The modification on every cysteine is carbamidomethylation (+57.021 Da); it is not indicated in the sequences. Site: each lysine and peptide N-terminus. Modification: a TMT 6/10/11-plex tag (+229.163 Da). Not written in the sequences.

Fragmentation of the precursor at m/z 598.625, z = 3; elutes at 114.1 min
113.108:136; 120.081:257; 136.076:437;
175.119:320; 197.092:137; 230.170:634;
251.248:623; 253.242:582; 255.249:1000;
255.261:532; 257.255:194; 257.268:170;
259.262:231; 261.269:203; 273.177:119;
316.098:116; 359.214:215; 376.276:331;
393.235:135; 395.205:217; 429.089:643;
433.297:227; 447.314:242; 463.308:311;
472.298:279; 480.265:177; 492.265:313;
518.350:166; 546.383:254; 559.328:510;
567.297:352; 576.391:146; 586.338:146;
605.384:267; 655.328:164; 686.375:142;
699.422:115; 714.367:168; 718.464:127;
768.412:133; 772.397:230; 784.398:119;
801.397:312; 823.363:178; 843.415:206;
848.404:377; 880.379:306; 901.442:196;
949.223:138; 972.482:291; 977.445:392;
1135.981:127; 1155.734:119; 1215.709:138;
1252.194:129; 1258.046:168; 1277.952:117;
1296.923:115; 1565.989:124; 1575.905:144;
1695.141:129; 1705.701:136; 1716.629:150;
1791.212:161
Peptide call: YSSFSIGPESDGYR
Chance of being right: 0.99
Lower-ranked matches: -
Mods: only the fixed ones; Formula: C77[13C]4H117N18[15N]O27; Theoretical neutral mass: 1792.8471 Da; Bonds covered: 9 of 13; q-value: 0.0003
Fragment assignments:
m/z 120.081: Imm-F
m/z 136.076: Imm-Y
m/z 175.119: y1+
m/z 230.170: whole tag
m/z 393.235: b1+
m/z 395.205: y3+
m/z 480.265: b2+
m/z 567.297: b3+
m/z 686.375: a4+
m/z 714.367: b4+
m/z 801.397: b5+
m/z 823.363: y7+
m/z 880.379: y8+

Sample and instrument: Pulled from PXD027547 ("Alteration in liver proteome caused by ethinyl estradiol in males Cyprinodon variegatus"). Sample species: Cyprinodon variegatus. The sample: run type: fraction series; material: liver; sex: male; TMT mix: 5 ethinyl estradiol 100 ng/L pools and 5 solvent control (DMSO) pools; time: 7 days exposure. For digestion, trypsin was used. The mass spectrometer used for acquisition was LTQ Orbitrap Elite.